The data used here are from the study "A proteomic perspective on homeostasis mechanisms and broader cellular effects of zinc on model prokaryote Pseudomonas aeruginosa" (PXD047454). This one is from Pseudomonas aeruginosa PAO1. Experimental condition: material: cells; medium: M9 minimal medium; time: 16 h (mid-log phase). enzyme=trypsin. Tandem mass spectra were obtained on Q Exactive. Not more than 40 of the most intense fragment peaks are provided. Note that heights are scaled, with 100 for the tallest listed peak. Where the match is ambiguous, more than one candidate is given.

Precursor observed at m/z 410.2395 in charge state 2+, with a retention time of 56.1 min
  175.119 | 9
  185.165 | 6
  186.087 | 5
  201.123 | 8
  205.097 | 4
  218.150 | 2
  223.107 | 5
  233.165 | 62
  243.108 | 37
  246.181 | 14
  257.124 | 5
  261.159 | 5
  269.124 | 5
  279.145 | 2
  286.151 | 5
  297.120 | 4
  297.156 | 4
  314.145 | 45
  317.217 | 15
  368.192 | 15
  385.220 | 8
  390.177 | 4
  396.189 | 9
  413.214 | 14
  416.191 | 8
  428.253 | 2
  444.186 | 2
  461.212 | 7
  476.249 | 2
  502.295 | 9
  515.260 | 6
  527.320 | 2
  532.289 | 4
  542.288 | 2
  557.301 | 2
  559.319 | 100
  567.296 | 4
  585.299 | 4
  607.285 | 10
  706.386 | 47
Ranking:
* LFGGQAVK [0.99]
Modifications: none | Theoretical neutral mass: 818.4650 Da | Error: -0.7 ppm | Share of listed intensity explained: 71% | Neutral mass: 818.464 Da | Residues whose order the peaks leave open: G4-Q5, V7-K8
Annotated peaks: 559.319 -> y6, 233.165 -> a2, 706.386 -> y7, 314.145 -> internal GGQA, 243.108 -> internal GGQ, 317.217 -> y3, 246.181 -> y2, 502.295 -> y5, 261.159 -> b2, 186.087 -> internal GQ, 257.124 -> internal GQA, 390.177 -> internal FGGQ, 205.097 -> internal FG, 542.288 -> y6-17, 428.253 -> y4-17